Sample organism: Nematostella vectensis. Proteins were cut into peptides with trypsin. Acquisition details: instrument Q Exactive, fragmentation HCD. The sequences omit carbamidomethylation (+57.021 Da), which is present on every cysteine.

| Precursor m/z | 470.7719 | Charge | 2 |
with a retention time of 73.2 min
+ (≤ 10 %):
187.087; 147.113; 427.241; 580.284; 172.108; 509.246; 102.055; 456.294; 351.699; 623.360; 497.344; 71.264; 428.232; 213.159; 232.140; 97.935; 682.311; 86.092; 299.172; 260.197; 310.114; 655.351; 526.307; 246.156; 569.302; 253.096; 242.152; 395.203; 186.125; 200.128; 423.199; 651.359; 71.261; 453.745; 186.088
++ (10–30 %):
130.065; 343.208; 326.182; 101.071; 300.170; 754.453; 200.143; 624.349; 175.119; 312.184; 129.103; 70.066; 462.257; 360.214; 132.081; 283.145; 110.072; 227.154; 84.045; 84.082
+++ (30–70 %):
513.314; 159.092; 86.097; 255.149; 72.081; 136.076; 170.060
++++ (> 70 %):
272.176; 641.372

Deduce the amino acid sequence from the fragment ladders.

The precursor, m/z 470.7719 with charge state 2+, has neutral mass 939.529 Da.

With water plus a proton (19.018) as the starting point, the y ladder from the C-terminus reads:
y1 175.119: +156.101 = R
y2 246.156: +71.037 = A
y3 343.208: +97.052 = P
y4 456.294: +113.086 = L/I
y5 513.314: +57.020 = G
y6 641.372: +128.058 = Q
y7 754.453: +113.081 = L/I
Whole peptide (MH+) minus the last y ion: 186.08 = W

b series, read from the N-terminus, beginning at a proton (1.007):
b2 300.170: +299.163 = a gap, perhaps L/I + W
b3 428.232: +128.062 = Q

The matched sequence, WLQGLPAR, has a theoretical mass of 939.529 Da. The mass differences alone cannot distinguish L from I.

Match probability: 0.99
Peaks accounted for:
ion	m/z
y(1)+	175.12
y(2)+	246.16
y(3)+	343.21
y(4)+	456.29
y(5)+	513.31
y(6)+	641.37
y(7)+	754.45
b(2)+	300.17
b(3)+	428.23
y(3)-NH3+	326.18
y(6)-NH3+	624.35
a(2)+	272.18
prec-NH3++	462.26
int. QG	186.09
int. LQ	242.15
int. LQG	299.17
imm P	70.07
imm Q-NH3	84.05
imm L/I	86.10
imm Q	101.07
imm W	159.09